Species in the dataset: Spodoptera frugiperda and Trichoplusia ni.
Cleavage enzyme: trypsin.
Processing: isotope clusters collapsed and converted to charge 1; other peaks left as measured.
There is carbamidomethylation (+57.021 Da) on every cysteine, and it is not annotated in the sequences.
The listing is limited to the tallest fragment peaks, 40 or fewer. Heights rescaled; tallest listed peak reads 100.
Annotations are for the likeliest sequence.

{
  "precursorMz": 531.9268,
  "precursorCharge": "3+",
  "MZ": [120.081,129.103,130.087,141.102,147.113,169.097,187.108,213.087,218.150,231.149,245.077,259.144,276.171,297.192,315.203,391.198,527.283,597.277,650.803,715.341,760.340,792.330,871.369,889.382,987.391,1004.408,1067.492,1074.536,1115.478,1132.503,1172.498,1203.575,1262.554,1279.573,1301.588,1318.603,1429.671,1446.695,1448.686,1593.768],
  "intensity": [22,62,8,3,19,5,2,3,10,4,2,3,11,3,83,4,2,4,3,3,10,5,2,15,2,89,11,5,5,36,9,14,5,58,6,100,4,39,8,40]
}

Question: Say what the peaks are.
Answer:
ion	m/z
y1 +K	147.113
y2 +A	218.150
y3 +P	315.203
y5 +PD	527.283
y9	1074.536
y10 +E	1203.575
y11 +D	1318.603
y12 +K	1446.695
b2 +FK	276.171
b3 +D	391.198
b8	1067.492
b10 +PD	1279.573
y1-H2O	129.103
y1-NH3	130.087
y3-H2O	297.192
y11-NH3	1301.588
y11-H2O^2+	650.803
b2-NH3	259.144
b10-NH3	1262.554
precursor	1593.768
int PA-CO	141.102
int PA	169.097
int PD	213.087
int DE	245.077
imm(F)	120.081

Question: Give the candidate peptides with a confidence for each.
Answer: {"FKDEYNRNPDPAK": 0.99}

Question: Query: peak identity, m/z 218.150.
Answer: The peak at m/z 218.150 is the ion y2, which here means the last 2 residues (AK), charge 1+.

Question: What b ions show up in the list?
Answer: b2, b3, b8 and b10.

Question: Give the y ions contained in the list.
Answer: y1, y2, y3, y5, y9, y10, y11 and y12.